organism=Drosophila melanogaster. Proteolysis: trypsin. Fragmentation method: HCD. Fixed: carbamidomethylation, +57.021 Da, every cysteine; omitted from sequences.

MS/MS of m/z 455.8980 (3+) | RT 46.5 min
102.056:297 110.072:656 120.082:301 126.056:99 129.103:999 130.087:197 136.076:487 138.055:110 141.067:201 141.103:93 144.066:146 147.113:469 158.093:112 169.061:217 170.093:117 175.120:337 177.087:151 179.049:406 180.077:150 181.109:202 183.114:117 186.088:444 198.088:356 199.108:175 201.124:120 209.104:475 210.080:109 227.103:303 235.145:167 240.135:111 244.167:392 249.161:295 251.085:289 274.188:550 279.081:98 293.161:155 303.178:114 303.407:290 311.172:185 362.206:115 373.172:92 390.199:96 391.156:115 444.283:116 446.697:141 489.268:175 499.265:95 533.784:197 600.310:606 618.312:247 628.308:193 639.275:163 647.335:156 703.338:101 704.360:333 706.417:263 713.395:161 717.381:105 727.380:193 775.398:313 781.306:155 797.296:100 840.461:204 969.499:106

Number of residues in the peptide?
12 residues long.

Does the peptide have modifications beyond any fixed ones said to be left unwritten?
No, none.

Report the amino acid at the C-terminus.
K, that is, lysine.

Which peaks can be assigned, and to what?
147.113 -> y1 | 362.206 -> y3 | 499.265 -> y4 | 628.308 -> y5 | 727.380 -> y6 | 840.461 -> y7 | 969.499 -> y8 | 533.784 -> y9^2 | 186.088 -> b2 | 129.103 -> y1-H2O | 130.087 -> y1-NH3 | 169.061 -> b2-NH3 | 158.093 -> a2 | 102.056 -> imm(E) | 110.072 -> imm(H)

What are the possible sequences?
ANNPEIVEHSQK
How sure: 99%
Other contenders: none close